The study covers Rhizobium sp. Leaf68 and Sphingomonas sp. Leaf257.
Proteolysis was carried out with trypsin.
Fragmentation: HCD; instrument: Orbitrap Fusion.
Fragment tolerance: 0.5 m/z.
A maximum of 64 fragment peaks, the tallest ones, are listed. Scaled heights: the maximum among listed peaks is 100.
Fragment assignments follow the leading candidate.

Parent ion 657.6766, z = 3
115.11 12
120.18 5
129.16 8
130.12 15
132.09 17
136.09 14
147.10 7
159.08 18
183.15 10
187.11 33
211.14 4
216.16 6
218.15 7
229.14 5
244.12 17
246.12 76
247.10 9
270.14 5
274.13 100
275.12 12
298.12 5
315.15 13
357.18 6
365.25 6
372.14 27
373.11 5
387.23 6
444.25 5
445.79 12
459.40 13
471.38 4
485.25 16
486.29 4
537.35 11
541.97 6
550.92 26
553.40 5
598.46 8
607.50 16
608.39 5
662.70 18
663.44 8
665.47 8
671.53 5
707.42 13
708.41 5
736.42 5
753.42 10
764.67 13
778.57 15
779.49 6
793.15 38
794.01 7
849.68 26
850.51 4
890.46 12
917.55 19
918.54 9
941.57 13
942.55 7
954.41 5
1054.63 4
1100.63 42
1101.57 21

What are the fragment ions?
147.10 → y1
218.15 → y2
365.25 → y3
183.15 → y3++
537.35 → y5
753.42 → y7
890.46 → y8
445.79 → y8++
1100.63 → y10
550.92 → y10++
607.50 → y11++
671.53 → y12++
764.67 → y13++
793.15 → y14++
849.68 → y15++
274.13 → b2
387.23 → b3
444.25 → b4
485.25 → b8++
129.16 → y1-H2O
130.12 → y1-NH3
736.42 → y7-NH3
598.46 → y11-H2O++
246.12 → a2
120.18 → immonium F
159.08 → immonium W
1101.57 → y10 13C

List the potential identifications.
SWLGWQLPIHTDTAFAK
Chance of being right: 99%